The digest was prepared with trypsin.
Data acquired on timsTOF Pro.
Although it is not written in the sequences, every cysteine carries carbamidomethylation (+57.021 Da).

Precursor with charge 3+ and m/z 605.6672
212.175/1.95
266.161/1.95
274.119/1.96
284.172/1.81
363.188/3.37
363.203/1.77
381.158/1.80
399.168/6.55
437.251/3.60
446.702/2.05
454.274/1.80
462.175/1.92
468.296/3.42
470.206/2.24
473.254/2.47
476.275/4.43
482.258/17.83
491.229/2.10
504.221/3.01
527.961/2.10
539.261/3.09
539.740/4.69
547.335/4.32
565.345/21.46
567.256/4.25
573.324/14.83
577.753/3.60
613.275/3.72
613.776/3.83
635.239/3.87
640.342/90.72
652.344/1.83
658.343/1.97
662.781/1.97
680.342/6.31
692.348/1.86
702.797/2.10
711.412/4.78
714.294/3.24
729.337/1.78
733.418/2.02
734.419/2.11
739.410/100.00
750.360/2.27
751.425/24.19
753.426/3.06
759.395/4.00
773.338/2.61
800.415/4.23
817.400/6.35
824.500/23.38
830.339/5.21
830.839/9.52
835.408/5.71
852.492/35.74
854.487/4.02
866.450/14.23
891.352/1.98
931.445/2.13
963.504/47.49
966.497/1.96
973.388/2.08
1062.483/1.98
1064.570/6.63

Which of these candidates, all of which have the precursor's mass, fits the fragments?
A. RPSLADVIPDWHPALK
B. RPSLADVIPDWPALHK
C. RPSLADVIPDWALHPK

Answer: B
Looking at matched b and y ions, we get 10 for A, 12 for B and 10 for C.

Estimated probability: 0.99
Peaks accounted for:
284.172,y2
468.296,y4
565.345,y5
751.425,y6
866.450,y7
963.504,y8
482.258,y8^2+
454.274,b4
640.342,b6
739.410,b7
852.492,b8
1064.570,b10
266.161,y2-H2O
473.254,y8-H2O^2+
437.251,b4-NH3
711.412,a7
824.500,a8
399.168,int. PDW
470.206,int. DWPA
567.256,int. PDWPA
680.342,int. PDWPAL